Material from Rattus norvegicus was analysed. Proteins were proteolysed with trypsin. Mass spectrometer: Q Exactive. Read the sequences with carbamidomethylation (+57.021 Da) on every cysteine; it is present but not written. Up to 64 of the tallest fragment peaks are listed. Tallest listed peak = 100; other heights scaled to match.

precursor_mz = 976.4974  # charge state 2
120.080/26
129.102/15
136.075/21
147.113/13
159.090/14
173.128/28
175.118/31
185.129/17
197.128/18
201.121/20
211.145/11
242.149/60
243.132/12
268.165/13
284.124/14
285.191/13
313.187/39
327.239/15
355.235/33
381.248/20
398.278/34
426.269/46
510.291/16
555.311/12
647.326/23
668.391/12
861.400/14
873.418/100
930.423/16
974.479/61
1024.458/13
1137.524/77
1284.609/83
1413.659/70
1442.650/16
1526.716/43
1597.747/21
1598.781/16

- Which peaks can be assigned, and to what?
  y7 at 873.418; y10 at 1284.609; y9 at 1137.524; y11 at 1413.659; y8 at 974.479; b3 at 242.149; b5 at 426.269; y12 at 1526.716; b4 at 355.235; y1 at 175.118; imm. F at 120.080; y5 at 647.326; y13 at 1597.747; imm. Y at 136.075; int(LA) at 185.129; a4 at 327.239; imm. W at 159.090; int(LE) at 243.132; b7 at 668.391

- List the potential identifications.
  AGLLALEFYTPETANWR
Match confidence: 0.99